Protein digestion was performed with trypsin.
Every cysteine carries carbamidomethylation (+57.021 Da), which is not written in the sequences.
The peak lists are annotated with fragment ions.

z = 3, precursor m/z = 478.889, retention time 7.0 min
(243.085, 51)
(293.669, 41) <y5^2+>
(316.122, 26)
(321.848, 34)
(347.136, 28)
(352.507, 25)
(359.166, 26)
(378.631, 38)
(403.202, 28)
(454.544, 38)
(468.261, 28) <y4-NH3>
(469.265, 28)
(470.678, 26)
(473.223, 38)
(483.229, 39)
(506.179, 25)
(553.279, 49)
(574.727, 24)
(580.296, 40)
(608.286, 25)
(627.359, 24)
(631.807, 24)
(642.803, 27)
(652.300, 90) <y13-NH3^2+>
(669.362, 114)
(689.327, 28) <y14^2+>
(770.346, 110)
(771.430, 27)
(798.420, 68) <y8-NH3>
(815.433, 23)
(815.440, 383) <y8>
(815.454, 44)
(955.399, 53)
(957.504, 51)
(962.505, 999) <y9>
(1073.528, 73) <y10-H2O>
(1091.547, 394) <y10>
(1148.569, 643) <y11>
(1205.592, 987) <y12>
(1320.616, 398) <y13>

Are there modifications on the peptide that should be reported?
No modification to report.

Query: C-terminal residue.
R, arginine.

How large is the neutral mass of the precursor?
The neutral mass is 1433.645 Da, from (m/z − 1.00728) × 3.

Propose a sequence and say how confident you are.
GGDGGEFGATTGRPR - 0.99

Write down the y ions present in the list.
y5, y8, y9, y10, y11, y12, y13 and y14.